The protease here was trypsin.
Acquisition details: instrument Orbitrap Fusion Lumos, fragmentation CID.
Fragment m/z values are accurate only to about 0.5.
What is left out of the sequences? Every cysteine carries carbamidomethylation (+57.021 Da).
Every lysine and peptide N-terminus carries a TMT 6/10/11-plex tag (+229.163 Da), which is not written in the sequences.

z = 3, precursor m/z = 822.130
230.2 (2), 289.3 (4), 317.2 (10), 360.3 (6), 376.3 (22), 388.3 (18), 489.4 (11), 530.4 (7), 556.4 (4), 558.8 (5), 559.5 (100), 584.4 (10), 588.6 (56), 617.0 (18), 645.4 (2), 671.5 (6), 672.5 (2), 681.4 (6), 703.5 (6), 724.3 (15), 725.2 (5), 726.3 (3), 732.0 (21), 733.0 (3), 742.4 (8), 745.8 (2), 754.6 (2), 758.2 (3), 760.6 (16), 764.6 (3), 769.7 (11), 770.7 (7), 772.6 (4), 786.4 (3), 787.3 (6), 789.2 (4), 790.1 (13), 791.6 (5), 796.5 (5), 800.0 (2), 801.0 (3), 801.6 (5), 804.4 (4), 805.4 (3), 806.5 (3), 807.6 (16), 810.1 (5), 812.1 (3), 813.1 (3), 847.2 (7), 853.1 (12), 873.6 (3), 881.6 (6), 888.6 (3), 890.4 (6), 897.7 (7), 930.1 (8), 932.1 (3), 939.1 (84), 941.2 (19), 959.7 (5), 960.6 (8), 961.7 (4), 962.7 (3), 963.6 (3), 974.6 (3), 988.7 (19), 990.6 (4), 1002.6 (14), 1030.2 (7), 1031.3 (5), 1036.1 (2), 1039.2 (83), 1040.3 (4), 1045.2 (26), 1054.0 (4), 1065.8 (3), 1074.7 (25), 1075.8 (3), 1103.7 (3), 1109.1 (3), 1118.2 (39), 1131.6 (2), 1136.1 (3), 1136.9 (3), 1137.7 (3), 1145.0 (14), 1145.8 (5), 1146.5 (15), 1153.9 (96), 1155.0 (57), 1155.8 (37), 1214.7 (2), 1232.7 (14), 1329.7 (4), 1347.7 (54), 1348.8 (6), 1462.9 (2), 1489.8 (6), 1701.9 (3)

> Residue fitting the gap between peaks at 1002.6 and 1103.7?
Gap 101.1: threonine (T), residue mass 101.0.

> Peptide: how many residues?
Number of residues: 17.

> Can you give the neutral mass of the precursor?
The m/z less the proton mass (1.00728), all multiplied by 3, is 2463.368 Da.

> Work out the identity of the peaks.
y6(2+) at 559.5; b14(2+) at 939.1; y15(2+) at 1039.2; y3 at 588.6; b11 at 1347.7; b16(2+) at 1045.2; y16(2+) at 1074.7; y1 at 376.3; y9(2+) at 732.0; y13(2+) at 941.2; b15(2+) at 988.7; b2 at 388.3; b10(2+) or y7(2+) at 617.0; y5 at 760.6; b10 at 1232.7; b8 at 1002.6; b12(2+) at 853.1; y2 at 489.4; b4 at 584.4; b1 at 317.2; b14-H2O(2+) at 930.1; y12(2+) at 897.7; y11(2+) at 847.2; a2 at 360.3; b13(2+) at 881.6; b5 at 671.5; b11+i at 1348.8; y4 at 703.5; y8(2+) at 681.4; y10(2+) at 796.5; y14(2+) at 990.6; a4 at 556.4; b6 at 772.6; b11-H2O at 1329.7; a1 at 289.3; b9 at 1103.7; b7 at 873.6; b6-H2O at 754.6; y9 at 1462.9

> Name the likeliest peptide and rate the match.
SAPVSTTETEDKGDVIK, probability 0.99